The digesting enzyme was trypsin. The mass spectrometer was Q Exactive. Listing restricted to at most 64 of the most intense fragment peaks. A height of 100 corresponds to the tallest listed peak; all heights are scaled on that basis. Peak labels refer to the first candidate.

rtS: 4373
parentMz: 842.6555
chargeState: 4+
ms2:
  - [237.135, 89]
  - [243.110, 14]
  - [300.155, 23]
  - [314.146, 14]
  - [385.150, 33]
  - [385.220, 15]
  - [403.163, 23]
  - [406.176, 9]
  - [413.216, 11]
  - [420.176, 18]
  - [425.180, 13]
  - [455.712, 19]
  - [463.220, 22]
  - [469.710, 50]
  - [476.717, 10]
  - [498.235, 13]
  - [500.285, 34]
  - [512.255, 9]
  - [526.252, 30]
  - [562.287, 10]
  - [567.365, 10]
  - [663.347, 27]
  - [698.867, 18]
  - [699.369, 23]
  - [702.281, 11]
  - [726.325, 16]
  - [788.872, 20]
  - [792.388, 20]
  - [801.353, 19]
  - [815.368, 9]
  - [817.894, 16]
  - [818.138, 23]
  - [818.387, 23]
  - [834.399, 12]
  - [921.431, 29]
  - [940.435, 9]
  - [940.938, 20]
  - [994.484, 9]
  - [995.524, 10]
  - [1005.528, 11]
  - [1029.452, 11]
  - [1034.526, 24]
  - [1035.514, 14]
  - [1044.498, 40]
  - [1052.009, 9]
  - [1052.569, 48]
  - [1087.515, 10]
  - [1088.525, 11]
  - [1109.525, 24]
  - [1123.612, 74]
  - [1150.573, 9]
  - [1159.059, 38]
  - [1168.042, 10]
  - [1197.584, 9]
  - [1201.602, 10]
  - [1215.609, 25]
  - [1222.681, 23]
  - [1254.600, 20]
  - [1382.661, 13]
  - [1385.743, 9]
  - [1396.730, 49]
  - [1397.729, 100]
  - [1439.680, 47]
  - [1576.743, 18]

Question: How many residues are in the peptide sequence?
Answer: 31 amino acid residues.

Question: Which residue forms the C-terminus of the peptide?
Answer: R, that is, arginine.

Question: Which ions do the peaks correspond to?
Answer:
500.285: y4
663.347: y5 +Y
792.388: y6 +E
921.431: y7 +E
1034.526: y8 +I
1197.584: y9 +Y
1254.600: y10 +G
1382.661: y12 +GA
1439.680: y13 +G
1576.743: y14 +H
788.872: y14²⁺
1052.009: y19²⁺
1109.525: y20²⁺ +D
1159.059: y21²⁺ +V
1215.609: y22²⁺ +L
1044.498: y29³⁺
817.894: y30⁴⁺ +H
237.135: b2 +VH
801.353: b8
469.710: b9²⁺ +H
526.252: b10²⁺ +L
1150.573: b11 +V
726.325: b14²⁺ +DDA
385.220: y3-H2O
243.110: internal GGAG
463.220: internal GYIE
818.138: y30⁴⁺ isotope
818.387: y30⁴⁺ 2nd isotope

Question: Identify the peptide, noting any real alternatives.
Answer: VHGSESFGHLVDDAVQLHGGAGYIEEYPVER
Reliability: 99%